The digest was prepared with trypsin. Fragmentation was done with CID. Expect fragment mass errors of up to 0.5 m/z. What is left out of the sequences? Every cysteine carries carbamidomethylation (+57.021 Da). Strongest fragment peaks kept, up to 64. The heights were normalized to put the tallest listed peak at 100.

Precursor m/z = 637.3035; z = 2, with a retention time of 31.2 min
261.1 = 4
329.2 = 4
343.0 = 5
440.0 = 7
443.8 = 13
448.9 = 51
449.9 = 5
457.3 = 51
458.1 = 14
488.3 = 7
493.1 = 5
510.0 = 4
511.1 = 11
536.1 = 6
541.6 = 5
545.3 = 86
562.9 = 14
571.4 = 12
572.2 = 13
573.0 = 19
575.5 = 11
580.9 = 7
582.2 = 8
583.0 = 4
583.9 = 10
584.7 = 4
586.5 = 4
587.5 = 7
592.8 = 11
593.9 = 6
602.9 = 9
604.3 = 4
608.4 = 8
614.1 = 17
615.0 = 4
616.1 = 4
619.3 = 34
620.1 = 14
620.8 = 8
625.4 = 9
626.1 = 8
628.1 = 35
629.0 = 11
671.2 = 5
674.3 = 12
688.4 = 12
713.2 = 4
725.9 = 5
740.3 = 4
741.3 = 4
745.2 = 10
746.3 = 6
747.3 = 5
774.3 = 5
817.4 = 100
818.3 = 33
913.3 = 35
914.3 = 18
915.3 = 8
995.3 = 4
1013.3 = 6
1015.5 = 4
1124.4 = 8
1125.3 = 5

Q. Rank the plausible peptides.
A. ESGSPAAADRAEL (confident)

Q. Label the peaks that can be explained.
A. 261.1: y2 | 343.0: b4-H2O | 440.0: b5-H2O | 457.3: y9++ | 488.3: y4 | 511.1: b6-H2O | 572.2: a7 or b12++ | 573.0: y12++ | 582.2: b7-H2O | 602.9: y5 | 628.1: p-H2O++ | 671.2: b8 | 674.3: y6 | 745.2: y7 | 746.3: y7 iso1 | 913.3: y9 | 914.3: y9 iso1 | 995.3: b11-H2O | 1013.3: b11 | 1124.4: b12-H2O

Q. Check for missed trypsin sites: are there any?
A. No cut occurred after R10, so the count is 1.